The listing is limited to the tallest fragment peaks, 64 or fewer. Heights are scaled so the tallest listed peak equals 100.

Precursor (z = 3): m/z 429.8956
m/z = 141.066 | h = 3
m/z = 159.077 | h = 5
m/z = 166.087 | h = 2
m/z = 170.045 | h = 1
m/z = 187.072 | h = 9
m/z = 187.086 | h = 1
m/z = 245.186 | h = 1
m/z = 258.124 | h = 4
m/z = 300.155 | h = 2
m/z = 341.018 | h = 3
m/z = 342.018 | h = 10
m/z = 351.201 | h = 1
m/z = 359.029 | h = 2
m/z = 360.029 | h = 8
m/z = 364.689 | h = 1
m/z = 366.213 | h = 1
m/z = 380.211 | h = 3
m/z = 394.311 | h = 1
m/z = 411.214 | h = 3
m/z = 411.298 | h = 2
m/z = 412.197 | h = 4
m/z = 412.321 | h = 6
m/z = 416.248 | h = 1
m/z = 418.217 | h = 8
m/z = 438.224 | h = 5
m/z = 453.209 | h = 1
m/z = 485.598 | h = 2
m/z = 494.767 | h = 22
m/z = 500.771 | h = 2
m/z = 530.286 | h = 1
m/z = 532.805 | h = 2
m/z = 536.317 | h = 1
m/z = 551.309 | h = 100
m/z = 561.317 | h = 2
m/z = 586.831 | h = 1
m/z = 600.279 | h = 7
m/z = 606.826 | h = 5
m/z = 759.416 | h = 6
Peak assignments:
453.209  y3 +DRY
364.689  y5 2+ +FK
438.224  y6 2+ +F
494.767  y7 2+ +L
551.309  y8 2+ +I
187.072  b2 +GE
300.155  b3 +I
606.826  y9-H2O 2+
159.077  a2
Sequence: GEILFFKDRY - firm, 98%
Chemical formula: C62H90N14O16
Monoisotopic mass: 1286.6659 Da
Explained intensity: 62%
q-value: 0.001
Protein match: Neutrophil collagenase (MMP8, P22894)
Protein's organism: Homo sapiens
Measured neutral mass: 1286.665 Da

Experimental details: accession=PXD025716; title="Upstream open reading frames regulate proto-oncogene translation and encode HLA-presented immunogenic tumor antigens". Species of origin: Homo sapiens. The sample: material: CD34-enriched hematopoietic progenitor cells from mobilized blood; clinical group: benign (no hematological malignancy); extract: HLA class I peptides (W6/32 immunoaffinity); method: nano-LC-MS/MS, Orbitrap Fusion Lumos, CID, positive. Undigested sample; no protease applied. Note that fragmentation was by CID.